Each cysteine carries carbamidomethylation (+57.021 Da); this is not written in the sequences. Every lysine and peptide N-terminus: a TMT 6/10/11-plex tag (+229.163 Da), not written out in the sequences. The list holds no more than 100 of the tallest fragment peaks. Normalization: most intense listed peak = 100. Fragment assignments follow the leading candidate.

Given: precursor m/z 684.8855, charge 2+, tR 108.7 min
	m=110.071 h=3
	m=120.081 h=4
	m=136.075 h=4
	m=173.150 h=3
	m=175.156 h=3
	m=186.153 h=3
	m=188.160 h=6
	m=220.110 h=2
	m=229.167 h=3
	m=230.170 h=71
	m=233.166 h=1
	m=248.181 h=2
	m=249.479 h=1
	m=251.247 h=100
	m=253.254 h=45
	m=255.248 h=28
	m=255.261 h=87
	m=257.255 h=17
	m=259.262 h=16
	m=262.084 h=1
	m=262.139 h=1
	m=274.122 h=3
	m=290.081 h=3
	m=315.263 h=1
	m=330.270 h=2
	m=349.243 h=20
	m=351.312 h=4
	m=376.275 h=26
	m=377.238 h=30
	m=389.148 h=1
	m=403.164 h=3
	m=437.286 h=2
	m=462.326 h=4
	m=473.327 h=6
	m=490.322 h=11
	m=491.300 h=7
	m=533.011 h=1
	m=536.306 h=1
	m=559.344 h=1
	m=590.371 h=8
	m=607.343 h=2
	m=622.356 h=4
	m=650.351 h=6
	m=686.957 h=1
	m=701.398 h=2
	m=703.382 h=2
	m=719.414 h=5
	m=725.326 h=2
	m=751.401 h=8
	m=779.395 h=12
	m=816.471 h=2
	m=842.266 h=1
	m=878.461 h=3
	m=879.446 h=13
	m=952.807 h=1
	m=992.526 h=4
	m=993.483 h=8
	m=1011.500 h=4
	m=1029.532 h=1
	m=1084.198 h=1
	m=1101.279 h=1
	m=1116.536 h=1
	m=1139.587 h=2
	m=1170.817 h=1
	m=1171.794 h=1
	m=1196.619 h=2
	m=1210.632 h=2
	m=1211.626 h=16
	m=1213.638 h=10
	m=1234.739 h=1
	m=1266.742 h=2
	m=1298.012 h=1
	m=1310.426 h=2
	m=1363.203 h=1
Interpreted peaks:
120.081,immonium F
230.170,tag ion
349.243,a1
376.275,y1
377.238,b1
389.148,int(CEV)
403.164,int(ICE)
462.326,a2
490.322,b2
491.300,y2
590.371,y3
622.356,a3
650.351,b3
701.398,y4-H2O
719.414,y4
751.401,a4
779.395,b4
878.461,b5
879.446,y5
992.526,y6
993.483,b6
Ranking: {"FICEVDK": "secure, 99%"}
Modifications: only the fixed ones
Precursor mass error: +2.9 ppm
Share of listed intensity explained: 38%
Backbone bonds with an ion: 6 of 6

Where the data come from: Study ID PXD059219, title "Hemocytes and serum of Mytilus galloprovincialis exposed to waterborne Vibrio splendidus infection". Sampled organism(s): Mytilus galloprovincialis. Sample details: run type: fraction series; material: hemocytes; tmt mix: 5 control and 5 Vibrio splendidus infected pools; fraction: high pH fraction 5. The protease here was trypsin. For these measurements the instrument was LTQ Orbitrap Elite.